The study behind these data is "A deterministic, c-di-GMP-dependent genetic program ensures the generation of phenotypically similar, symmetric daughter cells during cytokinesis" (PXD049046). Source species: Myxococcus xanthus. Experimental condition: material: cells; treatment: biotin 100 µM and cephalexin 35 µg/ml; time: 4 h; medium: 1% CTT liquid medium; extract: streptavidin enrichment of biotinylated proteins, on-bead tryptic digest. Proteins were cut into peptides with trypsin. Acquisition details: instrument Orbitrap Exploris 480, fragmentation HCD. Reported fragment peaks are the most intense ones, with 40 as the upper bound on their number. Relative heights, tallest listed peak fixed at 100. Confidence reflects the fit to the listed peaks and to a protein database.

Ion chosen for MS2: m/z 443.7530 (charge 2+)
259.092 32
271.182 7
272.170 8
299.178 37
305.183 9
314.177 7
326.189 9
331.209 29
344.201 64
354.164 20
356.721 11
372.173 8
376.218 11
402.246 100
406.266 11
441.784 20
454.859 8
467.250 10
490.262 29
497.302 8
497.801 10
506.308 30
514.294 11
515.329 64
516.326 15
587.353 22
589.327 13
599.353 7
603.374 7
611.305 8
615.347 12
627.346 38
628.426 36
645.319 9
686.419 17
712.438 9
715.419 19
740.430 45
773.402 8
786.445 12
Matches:
1. LEELNLR [medium, 70%]
Matched peaks:
402.246  y3
515.329  y4
773.402  y6
372.173  b3
271.182  y2-NH3
627.346  y5-NH3
314.177  y5-NH3++
354.164  b3-H2O
467.250  b4-H2O
Further peaks fit a co-eluting peptide: VLREELVNAASK (3+, m/z 443.59): y3 305.183, y4 376.218, y5 490.262, y6 589.327, b6 740.430